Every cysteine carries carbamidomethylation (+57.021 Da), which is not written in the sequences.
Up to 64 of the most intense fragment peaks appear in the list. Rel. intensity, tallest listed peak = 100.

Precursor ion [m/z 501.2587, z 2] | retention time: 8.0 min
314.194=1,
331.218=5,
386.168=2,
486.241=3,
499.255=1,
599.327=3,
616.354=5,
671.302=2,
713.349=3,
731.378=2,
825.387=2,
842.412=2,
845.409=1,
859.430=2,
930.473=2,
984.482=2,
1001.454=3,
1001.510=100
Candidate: AAQDLGDRR - very high, 99%
Modified residues: none | Formula: C39H68N16O15 | Calculated monoisotopic mass: 1000.5050 Da | Precursor mass error: -2.2 ppm | Share of listed intensity explained: 91% | Bonds covered: 6 of 8 | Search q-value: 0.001 | Order taken from the database: G6-D7
Peaks accounted for: 314.194 is y2-NH3, 331.218 is y2, 386.168 is b4, 486.241 is y4-NH3, 499.255 is b5, 599.327 is y5-NH3, 616.354 is y5, 671.302 is b7, 731.378 is y6, 842.412 is y7-NH3, 859.430 is y7, 930.473 is y8, 1001.510 is precursor

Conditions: The sample was prepared from Akkermansia muciniphila ATCC BAA-835. Sample details: strain: ATCC BAA-835; treatment: monoculture; medium: BHI base medium; material: cell pellet; time: 24 h. Digestion: trypsin. Instrument: timsTOF Pro.